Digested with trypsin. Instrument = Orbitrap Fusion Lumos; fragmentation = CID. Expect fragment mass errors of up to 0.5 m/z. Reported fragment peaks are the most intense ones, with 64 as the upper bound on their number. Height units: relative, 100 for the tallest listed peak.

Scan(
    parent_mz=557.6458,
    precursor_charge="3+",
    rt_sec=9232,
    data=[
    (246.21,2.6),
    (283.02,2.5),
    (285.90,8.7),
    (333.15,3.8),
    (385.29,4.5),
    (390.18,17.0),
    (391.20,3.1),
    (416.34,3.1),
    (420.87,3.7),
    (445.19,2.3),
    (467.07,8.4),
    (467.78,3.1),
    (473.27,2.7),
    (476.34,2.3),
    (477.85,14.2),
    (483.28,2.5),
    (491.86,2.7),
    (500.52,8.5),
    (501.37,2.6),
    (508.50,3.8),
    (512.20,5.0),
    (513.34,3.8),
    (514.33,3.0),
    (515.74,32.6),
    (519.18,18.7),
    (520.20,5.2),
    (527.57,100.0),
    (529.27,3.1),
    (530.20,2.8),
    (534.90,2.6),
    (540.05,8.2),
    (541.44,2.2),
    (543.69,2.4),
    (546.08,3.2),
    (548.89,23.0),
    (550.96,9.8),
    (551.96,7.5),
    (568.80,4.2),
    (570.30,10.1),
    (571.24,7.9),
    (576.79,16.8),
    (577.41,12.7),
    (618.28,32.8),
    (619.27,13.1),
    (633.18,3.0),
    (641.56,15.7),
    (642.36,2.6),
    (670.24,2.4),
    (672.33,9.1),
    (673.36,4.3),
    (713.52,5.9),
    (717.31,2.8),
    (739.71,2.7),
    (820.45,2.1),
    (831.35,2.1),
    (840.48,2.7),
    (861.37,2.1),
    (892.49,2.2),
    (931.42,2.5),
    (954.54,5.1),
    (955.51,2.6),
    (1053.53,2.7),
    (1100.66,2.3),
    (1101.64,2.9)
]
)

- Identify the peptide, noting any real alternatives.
  1. (+229.16)-TLDLPANVVEGSAR: 99%

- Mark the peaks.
  m/z 246.21: y2
m/z 333.15: y3
m/z 390.18: y4
m/z 519.18: y5
m/z 618.28: y6
m/z 717.31: y7
m/z 831.35: y8
m/z 500.52: y10^2
m/z 672.33: b4
m/z 840.48: b6
m/z 954.54: b7
m/z 477.85: b7^2
m/z 1053.53: b8
m/z 527.57: b8^2
m/z 576.79: b9^2
m/z 641.56: b10^2
m/z 391.20: y4 13C
m/z 520.20: y5 13C
m/z 619.27: y6 13C
m/z 673.36: b4 13C
m/z 955.51: b7 13C

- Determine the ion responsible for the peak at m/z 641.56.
  The m/z 641.56 peak is b10^2, meaning the first 10 residues (TLDLPANVVE), charge 2+.